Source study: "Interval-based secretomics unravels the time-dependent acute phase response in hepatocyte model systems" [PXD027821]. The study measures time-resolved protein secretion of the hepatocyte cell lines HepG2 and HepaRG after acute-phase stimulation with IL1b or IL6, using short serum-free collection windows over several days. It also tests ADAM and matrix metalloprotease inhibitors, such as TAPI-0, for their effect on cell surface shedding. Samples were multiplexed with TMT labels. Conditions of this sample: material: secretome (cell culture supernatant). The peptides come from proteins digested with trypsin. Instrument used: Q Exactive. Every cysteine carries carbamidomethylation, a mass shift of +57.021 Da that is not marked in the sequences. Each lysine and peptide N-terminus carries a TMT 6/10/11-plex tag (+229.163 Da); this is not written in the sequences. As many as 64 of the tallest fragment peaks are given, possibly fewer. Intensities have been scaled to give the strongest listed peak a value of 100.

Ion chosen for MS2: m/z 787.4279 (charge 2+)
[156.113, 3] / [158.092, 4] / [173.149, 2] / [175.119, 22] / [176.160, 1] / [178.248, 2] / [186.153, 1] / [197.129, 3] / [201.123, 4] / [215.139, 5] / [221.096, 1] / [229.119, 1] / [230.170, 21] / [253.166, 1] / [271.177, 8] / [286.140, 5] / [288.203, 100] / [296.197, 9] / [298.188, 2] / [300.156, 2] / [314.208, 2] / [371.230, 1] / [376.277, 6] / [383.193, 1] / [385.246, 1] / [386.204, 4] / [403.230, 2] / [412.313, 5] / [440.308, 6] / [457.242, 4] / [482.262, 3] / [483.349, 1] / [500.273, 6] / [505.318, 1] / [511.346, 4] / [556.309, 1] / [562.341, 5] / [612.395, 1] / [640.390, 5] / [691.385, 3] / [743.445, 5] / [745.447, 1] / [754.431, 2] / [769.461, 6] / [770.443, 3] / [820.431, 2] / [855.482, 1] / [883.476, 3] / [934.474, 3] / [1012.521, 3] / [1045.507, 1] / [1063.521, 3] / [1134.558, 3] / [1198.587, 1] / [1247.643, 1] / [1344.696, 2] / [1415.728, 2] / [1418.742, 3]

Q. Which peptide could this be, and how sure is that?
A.
* PLAENEEGEK	near certain

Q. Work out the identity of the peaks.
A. {"230.170": "whole tag", "376.277": "y1", "412.313": "a2", "440.308": "b2", "483.349": "a3", "505.318": "y2", "511.346": "b3", "562.341": "y3", "612.395": "a4", "640.390": "b4", "691.385": "y4", "754.431": "b5", "820.431": "y5", "855.482": "a6", "883.476": "b6", "934.474": "y6", "1012.521": "b7", "1045.507": "y7-H2O", "1063.521": "y7", "1134.558": "y8", "1198.587": "b9", "1247.643": "y9"}

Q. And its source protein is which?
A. Protein FAM114A2 (FAM114A2, Q9NRY5), residues 347 to 356.

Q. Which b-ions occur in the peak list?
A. b2, b3, b4, b5, b6, b7 and b9.

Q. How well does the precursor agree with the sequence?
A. A theoretical m/z of 787.4273 puts the error at +0.7 ppm.